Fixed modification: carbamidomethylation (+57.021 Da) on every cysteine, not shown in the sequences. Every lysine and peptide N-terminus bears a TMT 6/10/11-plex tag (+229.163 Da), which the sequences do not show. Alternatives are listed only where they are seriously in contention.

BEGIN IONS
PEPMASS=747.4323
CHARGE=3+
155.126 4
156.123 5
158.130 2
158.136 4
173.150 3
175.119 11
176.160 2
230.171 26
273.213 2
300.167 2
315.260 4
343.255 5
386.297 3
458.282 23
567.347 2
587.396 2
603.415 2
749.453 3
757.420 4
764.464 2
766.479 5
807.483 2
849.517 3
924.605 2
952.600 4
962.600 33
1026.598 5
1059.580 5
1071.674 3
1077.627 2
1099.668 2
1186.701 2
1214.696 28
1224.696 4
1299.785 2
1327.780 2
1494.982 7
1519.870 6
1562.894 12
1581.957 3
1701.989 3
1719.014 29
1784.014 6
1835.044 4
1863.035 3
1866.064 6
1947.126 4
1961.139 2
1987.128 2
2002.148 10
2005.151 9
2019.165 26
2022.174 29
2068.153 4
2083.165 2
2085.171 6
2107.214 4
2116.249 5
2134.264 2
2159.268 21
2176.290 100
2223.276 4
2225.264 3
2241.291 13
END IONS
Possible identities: {"LDHKFDLM[Oxidation]YAKR": "99%"}
Elemental formula: C94[13C]12H169N22[15N]3O25S
Mass error: -0.2 ppm
Intensity explained: 38%
Bond coverage: 9 of 11
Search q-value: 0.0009
Measured neutral mass: 2239.275 Da
Peak annotations: 175.119 is y1 +R, 603.415 is y3 +AK, 766.479 is y4 +Y, 1026.598 is y6 +LM[Oxidation], 343.255 is b1 +L, 458.282 is b2 +D, 952.600 is b4 +HK, 1099.668 is b5 +F, 1214.696 is b6 +D, 1327.780 is b7 +L, 749.453 is y4-NH3, 849.517 is y5-CH4SO, 962.600 is y6-CH4SO, 1077.627 is y7-CH4SO, 1224.696 is y8-CH4SO, 1581.957 is y9-CH4SO, 1719.014 is y10-CH4SO, 315.260 is a1, 567.347 is a3, 924.605 is a4, 1071.674 is a5, 1186.701 is a6, 1299.785 is a7, 230.171 is intact tag

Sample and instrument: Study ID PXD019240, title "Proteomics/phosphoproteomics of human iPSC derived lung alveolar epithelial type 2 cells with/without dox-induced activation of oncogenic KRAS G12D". Species sampled: Homo sapiens. The digestion used trypsin. The experiment used Q Exactive HF-X as its mass spectrometer. Fragments with a clear isotope pattern were recalculated as singly charged ions.